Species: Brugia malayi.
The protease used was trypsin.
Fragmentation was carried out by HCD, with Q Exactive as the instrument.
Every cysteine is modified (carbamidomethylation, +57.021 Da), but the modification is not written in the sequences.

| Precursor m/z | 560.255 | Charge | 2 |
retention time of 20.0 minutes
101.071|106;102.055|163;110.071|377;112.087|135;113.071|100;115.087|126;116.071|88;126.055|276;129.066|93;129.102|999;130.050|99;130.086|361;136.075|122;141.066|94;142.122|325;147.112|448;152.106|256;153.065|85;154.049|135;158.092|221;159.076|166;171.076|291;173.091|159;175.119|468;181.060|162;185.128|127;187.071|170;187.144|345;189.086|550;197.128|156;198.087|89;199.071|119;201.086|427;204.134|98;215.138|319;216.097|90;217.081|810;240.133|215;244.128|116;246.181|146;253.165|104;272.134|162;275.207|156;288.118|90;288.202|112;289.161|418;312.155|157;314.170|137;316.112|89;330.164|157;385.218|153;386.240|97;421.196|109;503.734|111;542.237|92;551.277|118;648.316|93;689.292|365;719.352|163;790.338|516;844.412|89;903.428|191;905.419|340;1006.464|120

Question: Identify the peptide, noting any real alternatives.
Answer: SEITGNNDNR
Probability: 99%

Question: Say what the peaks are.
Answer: 217.081 -> b2 | 189.086 -> a2 | 790.338 -> y7 | 175.119 -> y1 | 289.161 -> y2 | 689.292 -> y6 | 158.092 -> y1-17 | 903.428 -> y8 | 102.055 -> imm(E) | 272.134 -> y2-17 | 312.155 -> b3-18 | 330.164 -> b3 | 112.087 -> imm(R-17) | 199.071 -> b2-18

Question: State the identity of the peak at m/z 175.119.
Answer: The ion y1 gives the peak at m/z 175.119; it corresponds to the last residue (R), charge 1+.

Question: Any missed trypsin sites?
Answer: None were missed.